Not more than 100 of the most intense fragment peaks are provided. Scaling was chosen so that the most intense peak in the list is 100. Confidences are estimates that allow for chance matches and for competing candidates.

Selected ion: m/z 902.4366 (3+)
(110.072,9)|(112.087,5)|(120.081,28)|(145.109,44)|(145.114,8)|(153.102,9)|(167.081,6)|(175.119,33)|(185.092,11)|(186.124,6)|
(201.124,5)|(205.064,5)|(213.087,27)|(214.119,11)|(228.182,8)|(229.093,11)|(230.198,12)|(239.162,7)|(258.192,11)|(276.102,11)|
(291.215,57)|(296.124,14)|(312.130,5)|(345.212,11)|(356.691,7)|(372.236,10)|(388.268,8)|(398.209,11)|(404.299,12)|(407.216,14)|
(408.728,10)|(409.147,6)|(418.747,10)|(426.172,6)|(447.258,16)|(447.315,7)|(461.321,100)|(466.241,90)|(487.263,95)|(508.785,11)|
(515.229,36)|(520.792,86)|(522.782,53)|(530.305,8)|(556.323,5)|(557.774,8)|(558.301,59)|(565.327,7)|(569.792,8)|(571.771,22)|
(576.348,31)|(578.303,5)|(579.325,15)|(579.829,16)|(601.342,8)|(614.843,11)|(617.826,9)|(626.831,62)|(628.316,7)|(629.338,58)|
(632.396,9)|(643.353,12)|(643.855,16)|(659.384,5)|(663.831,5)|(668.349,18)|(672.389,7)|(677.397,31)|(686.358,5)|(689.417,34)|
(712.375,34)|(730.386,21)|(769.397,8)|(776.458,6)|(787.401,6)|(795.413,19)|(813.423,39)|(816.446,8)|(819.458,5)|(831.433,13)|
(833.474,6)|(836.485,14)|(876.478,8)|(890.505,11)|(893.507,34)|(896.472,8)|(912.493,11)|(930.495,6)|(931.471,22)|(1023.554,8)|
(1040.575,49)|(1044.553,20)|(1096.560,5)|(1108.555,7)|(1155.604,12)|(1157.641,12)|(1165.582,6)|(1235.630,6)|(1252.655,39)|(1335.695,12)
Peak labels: 112.087 (imm. R-NH3), 120.081 (imm. F), 145.109 (cleaved tag), 175.119 (y1), 185.092 (int(PD-CO)), 186.124 (int(VN-CO)), 201.124 (int(TV)), 213.087 (int(PD)), 214.119 (int(VN)), 229.093 (int(NN)), 230.198 (a1), 258.192 (b1), 345.212 (y5^2), 372.236 (b3), 418.747 (y6^2), 447.258 (y7^2), 447.315 (y2), 487.263 (b4), 520.792 (y8^2), 530.305 (a5), 558.301 (b5), 569.792 (y9-NH3^2), 578.303 (y9^2), 601.342 (a6), 617.826 (y10-H2O^2), 626.831 (y10^2), 629.338 (b6), 632.396 (y4), 668.349 (y11-H3PO4^2), 672.389 (y5-NH3), 689.417 (y5), 712.375 (b7-H2O), 730.386 (b7), 813.423 (b8-H2O), 819.458 (y6-NH3), 831.433 (b8), 836.485 (y6), 876.478 (y7-NH3), 893.507 (y7), 912.493 (b9-H2O), 930.495 (b9), 1023.554 (y8-NH3), 1040.575 (y8), 1044.553 (b10), 1155.604 (y9), 1235.630 (y10-NH3), 1252.655 (y10), 1335.695 (y11-H3PO4)
Possible peptides: {"[iTRAQ4plex]-IGGDAATTVNNNT[Phospho]PDFGFGGQK[iTRAQ4plex]R": 0.99}
Mods: an iTRAQ 4-plex tag on the N-terminus, phosphorylation on T13 and an iTRAQ 4-plex tag on K22
Bonds covered: 18 of 22
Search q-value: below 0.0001
Source protein: Far upstream element-binding protein 2 (Khsrp, Q3U0V1)
Taxon: Mus musculus
Measured neutral mass: 2704.288 Da

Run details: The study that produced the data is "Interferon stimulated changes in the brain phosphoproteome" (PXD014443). Origin (species): Mus musculus. Sample details: material: primary astrocytes; extract: singly phosphorylated peptides; fraction: 2. Proteins were subjected to digestion with trypsin. Spectra from Q Exactive.